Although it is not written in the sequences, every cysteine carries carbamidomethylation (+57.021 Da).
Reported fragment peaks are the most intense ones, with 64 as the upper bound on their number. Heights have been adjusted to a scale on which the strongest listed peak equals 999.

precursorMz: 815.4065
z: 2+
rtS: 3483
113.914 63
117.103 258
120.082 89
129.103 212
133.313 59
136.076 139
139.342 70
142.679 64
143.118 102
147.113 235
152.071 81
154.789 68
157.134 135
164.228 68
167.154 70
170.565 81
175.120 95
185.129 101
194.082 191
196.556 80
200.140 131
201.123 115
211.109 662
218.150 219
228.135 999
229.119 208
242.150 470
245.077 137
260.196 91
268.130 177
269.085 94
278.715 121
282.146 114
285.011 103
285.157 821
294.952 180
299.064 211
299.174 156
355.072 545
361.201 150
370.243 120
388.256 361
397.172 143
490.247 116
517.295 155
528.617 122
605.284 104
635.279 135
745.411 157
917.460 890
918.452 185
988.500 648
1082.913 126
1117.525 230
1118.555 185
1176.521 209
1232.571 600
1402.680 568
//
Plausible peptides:
#1 VQGLN[+0.9840]EAGDDLEAVAK (99%)
Molecular formula: C68H112N18O28
Monoisotopic mass: 1628.7893 Da
Precursor mass error: +5.6 ppm
Bonds covered: 10 of 15
Protein's organism: Homo sapiens
Neutral mass: 1628.798 Da
Order not fixed by the main ion series: V1-Q2, N5-E6, G8-D9, D10-L11, A13-V14
Explained peaks: 129.103 = y1-H2O, 147.113 = y1, 200.140 = a2, 201.123 = y2-NH3, 211.109 = b2-NH3, 218.150 = y2, 228.135 = b2, 229.119 = int(LN[+0.9840]), 242.150 = int(AVA), 245.077 = int(N[+0.9840]E), 268.130 = b3-NH3, 285.157 = b3, 299.174 = int(QGL), 388.256 = y4, 517.295 = y5, 745.411 = y7, 917.460 = y9, 988.500 = y10, 1232.571 = y12, 1402.680 = y14

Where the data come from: The sample derives from Homo sapiens. The fragments were produced by HCD.